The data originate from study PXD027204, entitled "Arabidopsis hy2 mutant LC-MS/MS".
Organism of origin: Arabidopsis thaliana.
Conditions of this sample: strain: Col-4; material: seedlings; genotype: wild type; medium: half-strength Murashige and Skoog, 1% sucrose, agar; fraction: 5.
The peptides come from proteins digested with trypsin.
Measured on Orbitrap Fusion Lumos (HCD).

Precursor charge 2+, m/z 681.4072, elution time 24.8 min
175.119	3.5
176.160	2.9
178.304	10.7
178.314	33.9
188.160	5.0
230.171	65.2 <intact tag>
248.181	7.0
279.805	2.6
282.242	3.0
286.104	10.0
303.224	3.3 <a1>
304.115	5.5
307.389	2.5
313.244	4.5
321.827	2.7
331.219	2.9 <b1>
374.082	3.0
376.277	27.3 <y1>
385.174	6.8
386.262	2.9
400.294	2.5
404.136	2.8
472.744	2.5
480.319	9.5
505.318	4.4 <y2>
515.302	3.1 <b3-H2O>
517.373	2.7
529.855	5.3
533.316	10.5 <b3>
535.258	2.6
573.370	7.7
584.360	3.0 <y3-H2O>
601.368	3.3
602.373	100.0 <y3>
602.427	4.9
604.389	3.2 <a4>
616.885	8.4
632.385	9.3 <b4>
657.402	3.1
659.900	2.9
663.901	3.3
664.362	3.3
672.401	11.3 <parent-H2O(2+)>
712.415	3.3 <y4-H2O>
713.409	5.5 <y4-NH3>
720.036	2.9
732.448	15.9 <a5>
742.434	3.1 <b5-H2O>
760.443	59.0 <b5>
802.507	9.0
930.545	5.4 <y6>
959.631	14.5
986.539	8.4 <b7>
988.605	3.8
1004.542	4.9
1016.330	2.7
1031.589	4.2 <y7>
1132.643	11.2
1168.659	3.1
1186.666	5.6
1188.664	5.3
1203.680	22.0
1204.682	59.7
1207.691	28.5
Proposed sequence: [TMT6plex]-TTTVQPEK[TMT6plex] - 0.99
Modifications: a TMT 6/10/11-plex tag on the N-terminus and a TMT 6/10/11-plex tag on K8; Precursor mass error: +2.3 ppm; Intensity explained: 50%; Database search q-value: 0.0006; Residues the ladder does not order: none